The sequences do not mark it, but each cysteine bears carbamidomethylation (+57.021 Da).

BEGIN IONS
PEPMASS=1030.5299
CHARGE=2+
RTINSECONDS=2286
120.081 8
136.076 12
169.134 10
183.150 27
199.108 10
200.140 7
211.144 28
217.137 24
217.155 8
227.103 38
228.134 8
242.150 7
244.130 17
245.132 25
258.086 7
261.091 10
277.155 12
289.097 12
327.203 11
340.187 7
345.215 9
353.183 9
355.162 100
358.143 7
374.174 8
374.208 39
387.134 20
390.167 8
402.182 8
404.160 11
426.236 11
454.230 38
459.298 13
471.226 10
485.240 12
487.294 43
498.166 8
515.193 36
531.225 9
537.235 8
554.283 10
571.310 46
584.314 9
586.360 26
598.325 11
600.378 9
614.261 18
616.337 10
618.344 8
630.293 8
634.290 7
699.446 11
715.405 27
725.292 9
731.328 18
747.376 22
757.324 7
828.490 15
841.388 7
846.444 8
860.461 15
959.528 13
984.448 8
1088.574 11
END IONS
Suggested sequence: LMEPIYLVEIQCPEQVV (confidence 99%)
Mods: only the fixed ones | Calculated mass: 2059.0370 Da | Intensity explained: 58% | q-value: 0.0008 | Protein: Elongation factor 2 (EEF2, P13639) | Position in protein: 740-756 | Peptide ends: one end was not made by the enzyme
Ions assigned: 217.155 y2 +VV; 345.215 y3 +Q; 571.310 y5 +PE; 245.132 b2 +LM; 374.174 b3 +E; 471.226 b4 +P; 584.314 b5 +I; 747.376 b6 +Y; 860.461 b7 +L; 959.528 b8 +V; 1088.574 b9 +E; 327.203 y3-18; 554.283 y5-17; 841.388 y7-18; 217.137 a2; 340.187 EPI internal; 355.162 PEQ internal; 358.143 MEP internal; 374.208 PIY internal; 387.134 CPE internal; 402.182 IQC internal; 454.230 PEQV internal; 487.294 PIYL internal; 515.193 QCPE internal; 531.225 EIQC internal; 586.360 PIYLV internal; 715.405 PIYLVE internal; 136.076 immonium Y

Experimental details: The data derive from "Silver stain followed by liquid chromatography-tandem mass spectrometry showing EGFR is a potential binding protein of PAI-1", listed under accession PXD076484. The sample was sourced from Homo sapiens. Recorded for this sample: strain: Panc-1; material: pancreatic ductal adenocarcinoma cells; treatment: pull-down with bait Flag-PAI-1; extract: anti-Flag immunoprecipitate. Protease used: trypsin. Instrument: Q Exactive Plus; fragmentation: HCD.